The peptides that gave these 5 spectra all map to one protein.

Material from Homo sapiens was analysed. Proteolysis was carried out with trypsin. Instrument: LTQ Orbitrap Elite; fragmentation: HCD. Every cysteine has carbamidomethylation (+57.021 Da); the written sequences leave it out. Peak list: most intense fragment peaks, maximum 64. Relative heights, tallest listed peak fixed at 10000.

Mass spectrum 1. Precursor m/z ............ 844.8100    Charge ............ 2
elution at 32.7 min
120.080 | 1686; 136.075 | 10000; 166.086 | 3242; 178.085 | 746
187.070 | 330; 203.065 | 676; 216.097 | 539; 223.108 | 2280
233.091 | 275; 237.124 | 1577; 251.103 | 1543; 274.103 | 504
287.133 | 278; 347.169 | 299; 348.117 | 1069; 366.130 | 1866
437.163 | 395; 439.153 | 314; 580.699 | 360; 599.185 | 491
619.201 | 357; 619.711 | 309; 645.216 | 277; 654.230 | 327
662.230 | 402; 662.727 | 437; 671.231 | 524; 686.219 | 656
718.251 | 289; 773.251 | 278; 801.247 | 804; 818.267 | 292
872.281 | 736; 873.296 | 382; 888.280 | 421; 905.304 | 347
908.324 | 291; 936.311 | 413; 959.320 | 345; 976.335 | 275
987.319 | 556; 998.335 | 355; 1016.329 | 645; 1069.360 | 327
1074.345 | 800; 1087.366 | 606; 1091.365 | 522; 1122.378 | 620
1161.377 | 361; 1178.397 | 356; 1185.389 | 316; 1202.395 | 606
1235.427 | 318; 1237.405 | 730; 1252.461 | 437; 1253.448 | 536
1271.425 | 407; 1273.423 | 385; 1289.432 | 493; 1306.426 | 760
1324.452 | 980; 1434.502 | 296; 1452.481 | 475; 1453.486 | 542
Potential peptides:
#1 YSDASDCHGEDSQAF (secure)
Peak assignments: 166.086 y1 | 237.124 y2 | 1252.461 y11 | 251.103 b2 | 366.130 b3 | 437.163 b4 | 936.311 b8 | 1122.378 b10 | 1237.405 b11 | 619.201 b11²⁺ | 1324.452 b12 | 662.727 b12²⁺ | 1452.481 b13 | 347.169 y3-H2O | 1235.427 y11-NH3 | 233.091 b2-H2O | 348.117 b3-H2O | 1306.426 b12-H2O | 1434.502 b13-H2O | 718.251 b13-NH3²⁺ | 223.108 a2 | 908.324 a8 | 187.070 int. DA | 203.065 int. SD | 216.097 int. SQ | 274.103 int. SDA | 287.133 int. SQA | 120.080 Imm-F | 136.075 Imm-Y | 1453.486 b13+i

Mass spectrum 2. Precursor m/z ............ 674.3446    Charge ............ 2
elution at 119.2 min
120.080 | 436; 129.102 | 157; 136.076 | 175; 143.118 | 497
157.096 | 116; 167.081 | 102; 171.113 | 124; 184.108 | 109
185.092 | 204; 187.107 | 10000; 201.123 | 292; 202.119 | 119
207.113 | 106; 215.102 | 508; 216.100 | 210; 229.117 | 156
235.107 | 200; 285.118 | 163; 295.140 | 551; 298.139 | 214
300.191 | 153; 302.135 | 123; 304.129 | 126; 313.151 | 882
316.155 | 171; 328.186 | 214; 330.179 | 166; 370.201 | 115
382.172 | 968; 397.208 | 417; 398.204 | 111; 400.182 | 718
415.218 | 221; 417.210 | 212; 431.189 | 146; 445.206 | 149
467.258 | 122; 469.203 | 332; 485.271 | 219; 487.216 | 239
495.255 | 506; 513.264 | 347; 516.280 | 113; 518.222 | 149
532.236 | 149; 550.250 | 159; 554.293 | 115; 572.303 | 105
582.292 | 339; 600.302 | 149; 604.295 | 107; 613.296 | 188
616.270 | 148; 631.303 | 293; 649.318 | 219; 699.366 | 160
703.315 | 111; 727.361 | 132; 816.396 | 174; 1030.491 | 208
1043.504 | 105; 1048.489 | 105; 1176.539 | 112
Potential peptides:
#1 VDLSFSPSQSLPA (secure)
Peak assignments: 187.107 y2 | 300.191 y3 | 699.366 y7 | 215.102 b2 | 328.186 b3 | 415.218 b4 | 649.318 b6 | 1048.489 b10 | 397.208 b4-H2O | 631.303 b6-H2O | 1030.491 b10-H2O | 157.096 int. SP-CO | 167.081 int. SP-H2O | 185.092 int. SP | 201.123 int. LS | 207.113 int. SF-CO | 229.117 int. DL | 235.107 int. SF | 295.140 int. PSQ-H2O | 313.151 int. PSQ | 400.182 int. SPSQ | 513.264 int. PSQSL | 120.080 Imm-F

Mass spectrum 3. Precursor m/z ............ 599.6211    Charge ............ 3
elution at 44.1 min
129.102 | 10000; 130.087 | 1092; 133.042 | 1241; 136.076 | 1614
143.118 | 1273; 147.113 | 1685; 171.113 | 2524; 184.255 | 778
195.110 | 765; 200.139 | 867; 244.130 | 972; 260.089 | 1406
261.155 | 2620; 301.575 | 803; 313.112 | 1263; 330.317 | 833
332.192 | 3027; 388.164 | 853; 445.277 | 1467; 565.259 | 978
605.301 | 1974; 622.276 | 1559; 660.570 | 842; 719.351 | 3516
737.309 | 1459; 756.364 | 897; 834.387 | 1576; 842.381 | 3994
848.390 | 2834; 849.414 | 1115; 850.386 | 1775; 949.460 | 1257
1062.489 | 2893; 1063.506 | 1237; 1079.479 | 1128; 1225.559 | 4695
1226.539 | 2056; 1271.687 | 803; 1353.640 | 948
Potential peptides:
#1 IGDSAKYDVENCLANK (secure)
Peak assignments: 147.113 y1 | 261.155 y2 | 332.192 y3 | 445.277 y4 | 605.301 y5 | 719.351 y6 | 848.390 y7 | 1062.489 y9 | 1225.559 y10 | 1353.640 y11 | 756.364 y13²⁺ | 842.381 y15²⁺ | 171.113 b2 | 850.386 b8 | 949.460 b9 | 129.102 y1-H2O | 130.087 y1-NH3 | 244.130 y2-NH3 | 143.118 a2 | 200.139 int. AK | 260.089 int. GDS | 388.164 int. NCL | 133.042 Imm-C(cam) | 136.076 Imm-Y

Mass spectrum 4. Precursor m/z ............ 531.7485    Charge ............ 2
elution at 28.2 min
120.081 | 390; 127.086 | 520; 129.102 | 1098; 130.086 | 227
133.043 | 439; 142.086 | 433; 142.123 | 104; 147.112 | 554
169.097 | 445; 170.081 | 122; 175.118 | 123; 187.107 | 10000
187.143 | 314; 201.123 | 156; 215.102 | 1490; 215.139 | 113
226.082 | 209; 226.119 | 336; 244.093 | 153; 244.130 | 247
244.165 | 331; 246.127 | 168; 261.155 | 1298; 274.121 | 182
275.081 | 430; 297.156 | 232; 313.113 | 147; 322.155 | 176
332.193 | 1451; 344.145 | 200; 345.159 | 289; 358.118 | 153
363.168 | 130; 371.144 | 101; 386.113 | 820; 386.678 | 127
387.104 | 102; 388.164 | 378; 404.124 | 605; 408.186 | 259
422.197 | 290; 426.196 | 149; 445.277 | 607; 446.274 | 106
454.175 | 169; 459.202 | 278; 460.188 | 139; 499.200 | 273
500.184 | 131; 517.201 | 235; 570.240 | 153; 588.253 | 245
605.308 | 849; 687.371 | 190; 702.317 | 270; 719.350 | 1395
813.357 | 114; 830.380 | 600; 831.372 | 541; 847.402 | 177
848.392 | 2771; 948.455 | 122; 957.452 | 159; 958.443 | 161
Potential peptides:
#1 DVENCLANK (secure)
Peak assignments: 147.112 y1 | 261.155 y2 | 332.193 y3 | 445.277 y4 | 605.308 y5 | 719.350 y6 | 848.392 y7 | 215.102 b2 | 344.145 b3 | 129.102 y1-H2O | 130.086 y1-NH3 | 244.130 y2-NH3 | 702.317 y6-NH3 | 830.380 y7-H2O | 831.372 y7-NH3 | 187.107 a2 | 226.082 int. EN-H2O | 244.093 int. EN | 246.127 int. CL-CO | 274.121 int. CL | 275.081 int. NC | 345.159 int. CLA | 386.113 int. ENC-H2O | 388.164 int. NCL | 404.124 int. ENC | 459.202 int. NCLA | 133.043 Imm-C(cam)

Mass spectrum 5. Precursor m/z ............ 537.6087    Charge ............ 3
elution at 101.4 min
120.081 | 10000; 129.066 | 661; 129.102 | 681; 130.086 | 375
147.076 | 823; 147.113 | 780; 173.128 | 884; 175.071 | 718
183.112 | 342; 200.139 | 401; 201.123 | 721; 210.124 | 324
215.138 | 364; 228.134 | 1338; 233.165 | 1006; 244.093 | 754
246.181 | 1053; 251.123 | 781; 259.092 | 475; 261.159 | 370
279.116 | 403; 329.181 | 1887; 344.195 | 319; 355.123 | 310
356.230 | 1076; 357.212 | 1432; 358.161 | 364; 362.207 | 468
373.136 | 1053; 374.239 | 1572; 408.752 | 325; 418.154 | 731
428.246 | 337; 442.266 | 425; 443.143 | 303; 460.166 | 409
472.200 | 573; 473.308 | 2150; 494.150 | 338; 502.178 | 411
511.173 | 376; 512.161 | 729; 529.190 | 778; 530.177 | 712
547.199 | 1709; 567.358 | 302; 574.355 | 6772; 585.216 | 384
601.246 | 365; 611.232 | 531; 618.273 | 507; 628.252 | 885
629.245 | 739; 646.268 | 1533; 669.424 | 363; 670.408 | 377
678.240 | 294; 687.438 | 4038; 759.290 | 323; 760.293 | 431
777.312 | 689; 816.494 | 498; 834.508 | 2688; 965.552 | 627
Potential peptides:
#1 SSNEEVMFLTVQVK (secure)
Peak assignments: 147.113 y1 | 246.181 y2 | 374.239 y3 | 473.308 y4 | 574.355 y5 | 687.438 y6 | 834.508 y7 | 965.552 y8 | 175.071 b2 | 418.154 b4 | 547.199 b5 | 646.268 b6 | 777.312 b7 | 129.102 y1-H2O | 130.086 y1-NH3 | 356.230 y3-H2O | 357.212 y3-NH3 | 669.424 y6-H2O | 670.408 y6-NH3 | 816.494 y7-H2O | 408.752 y7-H2O²⁺ | 529.190 b5-H2O | 530.177 b5-NH3 | 628.252 b6-H2O | 629.245 b6-NH3 | 759.290 b7-H2O | 147.076 a2 | 618.273 a6 | 173.128 int. TV-CO | 183.112 int. TV-H2O | 200.139 int. VQ-CO | 201.123 int. TV | 215.138 int. LT | 228.134 int. VQ | 233.165 int. FL-CO | 244.093 int. NE | 251.123 int. MF-CO | 259.092 int. EE | 261.159 int. FL | 279.116 int. MF | 329.181 int. TVQ | 344.195 int. FLT-H2O | 355.123 int. NEE-H2O | 358.161 int. EEV | 362.207 int. FLT | 373.136 int. NEE | 442.266 int. LTVQ | 460.166 int. SNEE | 472.200 int. NEEV | 120.081 Imm-F

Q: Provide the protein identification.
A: Alpha-2-macroglobulin (A2M, P01023).

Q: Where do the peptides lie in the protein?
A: SSNEEVMFLTVQVK (95-108), YSDASDCHGEDSQAF (272-286), IGDSAKYDVENCLANK (552-567), DVENCLANK (559-567), VDLSFSPSQSLPA (568-580).

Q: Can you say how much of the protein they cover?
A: 4% of the protein: 58 of 1474 residues.